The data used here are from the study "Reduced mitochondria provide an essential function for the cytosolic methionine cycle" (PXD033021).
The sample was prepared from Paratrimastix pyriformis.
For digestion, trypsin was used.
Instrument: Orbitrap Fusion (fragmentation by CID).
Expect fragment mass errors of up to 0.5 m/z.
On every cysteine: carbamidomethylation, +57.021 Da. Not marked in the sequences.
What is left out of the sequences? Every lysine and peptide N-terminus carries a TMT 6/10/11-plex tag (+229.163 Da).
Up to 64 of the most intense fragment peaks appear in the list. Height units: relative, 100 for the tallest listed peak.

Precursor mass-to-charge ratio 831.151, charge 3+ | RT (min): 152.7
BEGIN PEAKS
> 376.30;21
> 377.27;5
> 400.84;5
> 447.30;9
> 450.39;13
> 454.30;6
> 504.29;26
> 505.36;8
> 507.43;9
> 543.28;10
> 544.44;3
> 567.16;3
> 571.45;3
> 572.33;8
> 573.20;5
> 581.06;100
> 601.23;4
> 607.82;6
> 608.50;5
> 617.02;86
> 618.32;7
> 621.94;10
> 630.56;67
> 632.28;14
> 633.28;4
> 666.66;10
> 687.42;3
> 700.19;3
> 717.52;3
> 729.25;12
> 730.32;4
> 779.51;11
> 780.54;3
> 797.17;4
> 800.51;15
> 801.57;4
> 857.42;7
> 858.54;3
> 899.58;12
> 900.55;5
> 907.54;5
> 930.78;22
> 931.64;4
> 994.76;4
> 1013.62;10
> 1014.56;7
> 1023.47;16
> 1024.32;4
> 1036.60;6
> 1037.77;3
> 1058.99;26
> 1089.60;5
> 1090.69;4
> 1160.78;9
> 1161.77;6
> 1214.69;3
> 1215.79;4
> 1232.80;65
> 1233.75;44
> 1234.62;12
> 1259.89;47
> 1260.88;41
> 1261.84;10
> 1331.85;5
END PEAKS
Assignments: {"y(1)": 376.30, "y(2)": 447.30, "y(3)": 504.29, "y(4)": 632.28, "y(5)": 779.51, "y(6)": 907.54, "y(6)++": 454.30, "y(7)": 1036.60, "y(9)": 1232.80, "y(9)++": 617.02, "y(10)": 1331.85, "y(10)++": 666.66, "y(12)++": 797.17, "b(3)": 543.28, "b(5)": 687.42, "b(6)": 800.51, "b(7)": 899.58, "b(7)++": 450.39, "b(8)": 1013.62, "b(8)++": 507.43, "b(9)": 1160.78, "b(9)++": 581.06, "b(10)": 1259.89, "b(15)++": 930.78, "b(16)++": 994.76, "b(17)++": 1023.47, "b(18)++": 1058.99, "y(9)-H2O": 1214.69, "b(10)++ or b(4)": 630.56, "y(1) 13C": 377.27, "y(3) 13C": 505.36, "b(3) 13C": 544.44, "y(4) 13C": 633.28, "y(5) 13C": 780.54, "b(6) 13C": 801.57, "b(7) 13C": 900.55, "b(8) 13C": 1014.56, "y(7) 13C": 1037.77, "b(9) 13C": 1161.77, "y(9) 13C": 1233.75, "b(10) 13C": 1260.88}
Putative IDs:
1. TIVSGLVNFVPVEQFQGAK 0.99
PTMs: only the fixed ones | Calculated mass: 2490.4252 Da | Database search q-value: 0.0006 | From protein: Aminoacyl tRNA synthase complex-interacting multifunctional protein 1 (PAPYR_3929, A0ABQ8UN33) | Measured neutral mass: 2490.431 Da | Order not fixed by the main ion series: T1-V3, S4-G5, P11-V12